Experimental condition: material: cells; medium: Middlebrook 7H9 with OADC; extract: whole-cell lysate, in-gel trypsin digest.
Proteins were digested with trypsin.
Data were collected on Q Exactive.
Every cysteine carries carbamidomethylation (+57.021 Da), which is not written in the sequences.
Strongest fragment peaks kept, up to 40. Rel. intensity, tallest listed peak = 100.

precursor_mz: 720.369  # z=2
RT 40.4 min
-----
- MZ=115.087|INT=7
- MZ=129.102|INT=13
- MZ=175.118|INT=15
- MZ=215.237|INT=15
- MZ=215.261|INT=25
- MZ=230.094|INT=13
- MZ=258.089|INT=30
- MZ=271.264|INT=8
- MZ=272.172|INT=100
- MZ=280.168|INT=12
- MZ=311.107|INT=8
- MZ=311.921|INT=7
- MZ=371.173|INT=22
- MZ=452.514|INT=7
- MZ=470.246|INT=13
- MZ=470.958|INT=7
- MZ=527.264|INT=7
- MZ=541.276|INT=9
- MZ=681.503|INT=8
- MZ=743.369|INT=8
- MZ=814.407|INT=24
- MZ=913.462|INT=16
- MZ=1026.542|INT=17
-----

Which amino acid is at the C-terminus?
Arginine, written R.

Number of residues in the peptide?
Residue count: 13.

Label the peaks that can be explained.
175.118 = y1 +R; 272.172 = y2 +P; 743.369 = y6; 814.407 = y7 +A; 913.462 = y8 +V; 1026.542 = y9 +L; 527.264 = b5; 129.102 = a2; 230.094 = internal PC-CO; 258.089 = internal PC; 371.173 = internal PCL; 470.246 = internal VPCL; 541.276 = internal PCLVA

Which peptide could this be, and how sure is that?
#1 GVPCLVAVEQDPR, 99%

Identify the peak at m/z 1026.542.
Ion y9 is the peak at m/z 1026.542: the last 9 residues (LVAVEQDPR), charge 1+.